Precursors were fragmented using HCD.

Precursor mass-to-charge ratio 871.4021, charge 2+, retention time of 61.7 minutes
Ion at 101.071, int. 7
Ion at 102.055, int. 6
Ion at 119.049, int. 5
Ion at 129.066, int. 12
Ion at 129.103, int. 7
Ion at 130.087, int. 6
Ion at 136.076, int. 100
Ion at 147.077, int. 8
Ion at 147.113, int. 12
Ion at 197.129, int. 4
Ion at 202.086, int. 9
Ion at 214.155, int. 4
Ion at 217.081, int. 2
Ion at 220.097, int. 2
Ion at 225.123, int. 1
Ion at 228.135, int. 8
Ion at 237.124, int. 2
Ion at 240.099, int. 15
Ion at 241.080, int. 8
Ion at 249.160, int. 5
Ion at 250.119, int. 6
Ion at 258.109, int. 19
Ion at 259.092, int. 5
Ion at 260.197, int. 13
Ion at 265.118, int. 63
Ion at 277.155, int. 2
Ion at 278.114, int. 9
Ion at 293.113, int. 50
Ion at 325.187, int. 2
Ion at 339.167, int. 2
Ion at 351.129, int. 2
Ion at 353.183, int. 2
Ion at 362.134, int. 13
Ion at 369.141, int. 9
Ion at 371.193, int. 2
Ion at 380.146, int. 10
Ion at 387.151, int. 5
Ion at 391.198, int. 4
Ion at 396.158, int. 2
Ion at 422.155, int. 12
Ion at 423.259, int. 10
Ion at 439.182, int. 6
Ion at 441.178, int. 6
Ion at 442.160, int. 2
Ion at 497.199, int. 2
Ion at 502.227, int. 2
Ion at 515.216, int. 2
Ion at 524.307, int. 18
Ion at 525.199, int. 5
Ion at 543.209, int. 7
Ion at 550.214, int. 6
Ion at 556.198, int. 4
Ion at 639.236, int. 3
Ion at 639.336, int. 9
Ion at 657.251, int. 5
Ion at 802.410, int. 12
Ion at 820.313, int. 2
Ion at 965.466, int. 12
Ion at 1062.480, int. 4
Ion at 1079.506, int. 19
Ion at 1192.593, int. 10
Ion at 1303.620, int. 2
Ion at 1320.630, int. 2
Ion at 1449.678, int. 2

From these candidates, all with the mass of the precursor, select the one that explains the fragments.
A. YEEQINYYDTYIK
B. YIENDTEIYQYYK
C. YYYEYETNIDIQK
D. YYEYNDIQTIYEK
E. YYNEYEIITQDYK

A, that is, YEEQINYYDTYIK. Counting the matched b and y ions gives 14 for A, 2 for B, 1 for C, 1 for D and 2 for E.

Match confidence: 99%
Marked peaks: 101.071 immonium Q, 102.055 immonium E, 129.103 y1-H2O, 130.087 y1-NH3, 136.076 immonium Y, 147.113 y1, 217.081 internal DT, 228.135 internal IN, 240.099 internal EQ-H2O, 241.080 internal EE-H2O, 249.160 internal YI-CO, 250.119 internal NY-CO, 258.109 internal EQ, 259.092 internal EE, 260.197 y2, 265.118 a2, 277.155 internal YI, 278.114 internal NY, 293.113 b2, 353.183 internal EQI-H2O, 362.134 internal YDT-H2O, 369.141 internal EEQ-H2O, 371.193 internal EQI, 380.146 internal YDT, 387.151 internal EEQ, 391.198 internal INY, 422.155 b3, 423.259 y3, 441.178 internal NYY, 442.160 internal YYD, 524.307 y4, 543.209 internal YYDT, 550.214 b4, 639.336 y5, 802.410 y6, 965.466 y7, 1062.480 y8-NH3, 1079.506 y8, 1192.593 y9, 1303.620 y10-NH3, 1320.630 y10, 1449.678 y11